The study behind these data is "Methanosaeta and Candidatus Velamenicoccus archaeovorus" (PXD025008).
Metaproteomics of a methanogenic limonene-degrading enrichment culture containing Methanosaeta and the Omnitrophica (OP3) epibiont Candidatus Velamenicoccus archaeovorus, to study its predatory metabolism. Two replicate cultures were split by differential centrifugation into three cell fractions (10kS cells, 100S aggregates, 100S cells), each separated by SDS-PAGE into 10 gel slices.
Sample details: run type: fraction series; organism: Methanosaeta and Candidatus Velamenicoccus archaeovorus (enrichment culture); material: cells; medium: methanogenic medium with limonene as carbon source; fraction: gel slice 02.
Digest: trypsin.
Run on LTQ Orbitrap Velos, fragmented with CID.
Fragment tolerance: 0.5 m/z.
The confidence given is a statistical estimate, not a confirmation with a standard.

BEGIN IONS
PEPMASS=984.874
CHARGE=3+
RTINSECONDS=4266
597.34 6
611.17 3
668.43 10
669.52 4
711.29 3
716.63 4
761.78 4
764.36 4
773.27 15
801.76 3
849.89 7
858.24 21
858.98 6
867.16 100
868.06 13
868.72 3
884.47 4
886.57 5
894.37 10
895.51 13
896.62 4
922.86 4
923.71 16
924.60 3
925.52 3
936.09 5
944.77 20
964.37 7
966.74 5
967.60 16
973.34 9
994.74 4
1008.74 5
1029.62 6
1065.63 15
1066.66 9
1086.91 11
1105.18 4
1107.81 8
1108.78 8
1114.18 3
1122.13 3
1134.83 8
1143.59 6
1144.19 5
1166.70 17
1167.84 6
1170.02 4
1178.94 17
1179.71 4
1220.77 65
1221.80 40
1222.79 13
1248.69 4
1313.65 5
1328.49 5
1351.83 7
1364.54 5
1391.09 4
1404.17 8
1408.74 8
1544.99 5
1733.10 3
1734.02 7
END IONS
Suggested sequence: IIAQERPDALLPNLGGQTGLNLASSLYK (prob. 99%)
Modified residues: none | Chemical formula: C131H218N36O41 | Calculated monoisotopic mass: 2951.6080 Da | Measured neutral mass: 2951.600 Da | Order taken from the database: I1-A3, Q4-A9, P12-N13, G16-Q17, S24-K28
Labelled peaks: 597.34: y5 | 668.43: y6 | 895.51: y8 | 1008.74: y9 | 1065.63: y10 | 1166.70: y11 | 1351.83: y13 | 1408.74: y14 | 1733.10: y17 | 867.16: y17^2 | 923.71: y18^2 | 1328.49: y25^2 | 994.74: b9 | 1107.81: b10 | 1220.77: b11 | 716.63: b13^2 | 1544.99: b14 | 773.27: b14^2 | 801.76: b15^2 | 894.37: b17^2 | 944.77: b18^2 | 973.34: b19^2 | 1029.62: b20^2 | 1086.91: b21^2 | 1178.94: b23^2 | 858.24: y17-18^2 | 669.52: y6 iso1 | 896.62: y8 iso1 | 1066.66: y10 iso1 | 1167.84: y11 iso1 | 1221.80: b11 iso1